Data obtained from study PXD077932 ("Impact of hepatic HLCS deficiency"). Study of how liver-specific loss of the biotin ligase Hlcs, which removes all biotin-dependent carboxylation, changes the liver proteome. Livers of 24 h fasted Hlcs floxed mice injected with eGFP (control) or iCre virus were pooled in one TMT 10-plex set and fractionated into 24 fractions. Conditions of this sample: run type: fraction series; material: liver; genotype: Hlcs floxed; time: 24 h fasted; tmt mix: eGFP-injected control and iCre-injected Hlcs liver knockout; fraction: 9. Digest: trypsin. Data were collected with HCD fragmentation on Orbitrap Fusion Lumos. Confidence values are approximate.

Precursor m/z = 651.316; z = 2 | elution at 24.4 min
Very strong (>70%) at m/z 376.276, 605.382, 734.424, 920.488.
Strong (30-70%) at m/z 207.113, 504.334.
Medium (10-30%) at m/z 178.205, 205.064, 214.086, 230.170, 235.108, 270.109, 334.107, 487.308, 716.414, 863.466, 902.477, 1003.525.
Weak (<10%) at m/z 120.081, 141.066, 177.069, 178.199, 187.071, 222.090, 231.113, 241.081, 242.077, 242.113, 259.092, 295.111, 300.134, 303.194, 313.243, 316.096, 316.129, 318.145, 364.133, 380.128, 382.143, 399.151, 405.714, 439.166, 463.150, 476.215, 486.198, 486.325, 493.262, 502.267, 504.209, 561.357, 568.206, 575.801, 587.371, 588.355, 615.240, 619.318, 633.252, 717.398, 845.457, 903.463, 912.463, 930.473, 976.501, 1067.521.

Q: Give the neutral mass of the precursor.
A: Computed: 1300.617 Da. Method: (m/z − 1.00728) × 2.

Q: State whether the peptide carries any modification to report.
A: Yes, as follows: oxidation on M3 and a TMT 6/10/11-plex tag on K9.

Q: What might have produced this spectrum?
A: SFM(ox)GEETQK(tmt) (0.99)

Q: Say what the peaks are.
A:
* 376.28 = y1
* 504.33 = y2
* 605.38 = y3
* 734.42 = y4
* 863.47 = y5
* 920.49 = y6
* 1067.52 = y7
* 235.11 = b2
* 382.14 = b3
* 439.17 = b4
* 568.21 = b5
* 486.33 = y2-18
* 487.31 = y2-17
* 587.37 = y3-18
* 588.36 = y3-17
* 716.41 = y4-18
* 717.40 = y4-17
* 845.46 = y5-18
* 902.48 = y6-18
* 903.46 = y6-17
* 1003.53 = y7-64
* 318.15 = b3-64
* 364.13 = b3-18
* 504.21 = b5-64
* 633.25 = b6-64
* 207.11 = a2
* 619.32 = prec-64^2
* 177.07 = internal M(ox)G-28
* 187.07 = internal GE
* 205.06 = internal M(ox)G
* 241.08 = internal EE-18
* 259.09 = internal EE
* 295.11 = internal FM(ox)
* 316.10 = internal M(ox)GE-18
* 334.11 = internal M(ox)GE
* 463.15 = internal M(ox)GEE
* 120.08 = F immonium
* 230.17 = cleaved tag

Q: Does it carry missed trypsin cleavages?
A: No.